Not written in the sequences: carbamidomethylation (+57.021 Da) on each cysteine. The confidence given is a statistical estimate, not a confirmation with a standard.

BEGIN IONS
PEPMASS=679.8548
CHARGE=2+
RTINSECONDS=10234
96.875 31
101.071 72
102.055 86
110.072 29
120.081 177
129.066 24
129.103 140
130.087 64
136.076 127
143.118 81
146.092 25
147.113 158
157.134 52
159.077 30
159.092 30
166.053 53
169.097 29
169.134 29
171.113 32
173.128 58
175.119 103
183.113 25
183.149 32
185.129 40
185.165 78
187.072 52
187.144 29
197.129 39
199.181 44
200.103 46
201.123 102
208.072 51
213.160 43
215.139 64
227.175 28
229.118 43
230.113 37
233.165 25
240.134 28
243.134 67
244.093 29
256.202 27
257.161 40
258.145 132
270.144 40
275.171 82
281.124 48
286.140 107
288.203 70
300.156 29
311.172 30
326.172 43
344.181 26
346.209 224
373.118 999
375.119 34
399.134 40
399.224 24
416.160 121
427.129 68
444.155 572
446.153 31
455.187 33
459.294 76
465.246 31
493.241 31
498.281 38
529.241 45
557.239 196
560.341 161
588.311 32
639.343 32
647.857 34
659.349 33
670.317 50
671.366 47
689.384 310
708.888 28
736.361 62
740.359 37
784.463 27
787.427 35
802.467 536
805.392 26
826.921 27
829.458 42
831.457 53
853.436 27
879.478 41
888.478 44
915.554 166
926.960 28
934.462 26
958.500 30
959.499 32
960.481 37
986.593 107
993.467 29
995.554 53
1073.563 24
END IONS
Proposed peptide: (-17.03)-QNM(+15.99)ALLETIAQK
Certainty: 0.99
Other possibilities: nothing close
Mods: cyclisation to pyroglutamate on the N-terminus and oxidation on M3
Monoisotopic mass: 1357.6912 Da
Mass error: +2.9 ppm
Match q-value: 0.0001
Neutral mass: 1357.695 Da
Ions assigned: 373.12 -> b3 | 444.16 -> b4 | 802.47 -> y7 | 689.38 -> y6 | 346.21 -> y3 | 557.24 -> b5 | 915.55 -> y8 | 560.34 -> y5 | 147.11 -> y1 | 129.10 -> y1-H2O | 258.15 -> y2-NH3 | 416.16 -> a4 | 986.59 -> y9 | 102.06 -> immonium E | 275.17 -> y2 | 459.29 -> y4 | 101.07 -> immonium Q | 427.13 -> b4-NH3 | 243.13 -> int(LE) | 130.09 -> y1-NH3 | 215.14 -> int(TI) | 157.13 -> int(AL-CO) | 208.07 -> b2-H2O | 670.32 -> b6 | 200.10 -> int(AQ) | 529.24 -> a5 | 199.18 -> int(LL-CO) | 326.17 -> int(LET-H2O) | 257.16 -> y2-H2O | 185.13 -> int(AL) | 197.13 -> int(TI-H2O) | 647.86 -> parent-CH4SO²⁺ | 493.24 -> b5-CH4SO | 187.14 -> int(TI-CO) | 227.18 -> int(LL) | 784.46 -> y7-H2O | 344.18 -> int(LET)

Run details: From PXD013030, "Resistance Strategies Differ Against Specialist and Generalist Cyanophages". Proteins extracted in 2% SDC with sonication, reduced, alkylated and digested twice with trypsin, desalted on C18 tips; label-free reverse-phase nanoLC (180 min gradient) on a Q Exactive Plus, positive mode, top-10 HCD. enzyme=trypsin. Fragmentation = HCD.